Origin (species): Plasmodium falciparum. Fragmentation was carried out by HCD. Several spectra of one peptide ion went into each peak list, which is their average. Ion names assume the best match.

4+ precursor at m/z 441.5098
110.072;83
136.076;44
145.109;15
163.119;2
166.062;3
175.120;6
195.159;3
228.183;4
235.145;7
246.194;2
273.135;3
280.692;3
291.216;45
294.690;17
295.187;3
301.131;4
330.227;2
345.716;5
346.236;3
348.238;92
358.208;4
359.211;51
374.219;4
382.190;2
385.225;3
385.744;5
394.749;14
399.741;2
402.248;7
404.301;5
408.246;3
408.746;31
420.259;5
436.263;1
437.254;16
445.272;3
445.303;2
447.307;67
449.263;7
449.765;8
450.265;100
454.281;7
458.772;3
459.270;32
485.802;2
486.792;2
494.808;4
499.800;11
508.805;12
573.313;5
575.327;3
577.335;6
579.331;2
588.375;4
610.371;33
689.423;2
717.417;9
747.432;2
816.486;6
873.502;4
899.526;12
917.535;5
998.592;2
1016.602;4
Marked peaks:
m/z 450.265: b6-H2O 2+
m/z 348.238: y2
m/z 110.072: immonium H
m/z 447.307: y3
m/z 359.211: b4 2+
m/z 291.216: y1
m/z 136.076: immonium Y
m/z 610.371: y4
m/z 459.270: b6 2+
m/z 408.746: b5 2+
m/z 294.690: b3 2+
m/z 437.254: precursor-NH3 4+
m/z 145.109: intact tag
m/z 508.805: b7 2+
m/z 899.526: b6-H2O
m/z 499.800: b7-H2O 2+
m/z 717.417: b4
m/z 816.486: b5
m/z 577.335: b8 2+
m/z 917.535: b6
m/z 1016.602: b7
m/z 301.131: int(HY)
m/z 588.375: b3
m/z 374.219: y5 2+
m/z 273.135: int(HY-CO)
m/z 295.187: b3 2+ 13C
m/z 385.225: b8 3+
m/z 579.331: y9-H2O 2+
m/z 399.741: b5-H2O 2+
m/z 747.432: y5
m/z 998.592: b7-H2O
m/z 689.423: a4
m/z 330.227: y2-H2O
Potential peptides:
* (itraq4)-K(itraq4)GNEVTVHYVGK(itraq4) | 99%
Modifications: an iTRAQ 4-plex tag on the N-terminus, an iTRAQ 4-plex tag on K1 and an iTRAQ 4-plex tag on K12
Molecular formula: C71[13C]9H131N20[15N]3O21
Bonds covered: 9 of 11
Stretches of unproven order: K1-N3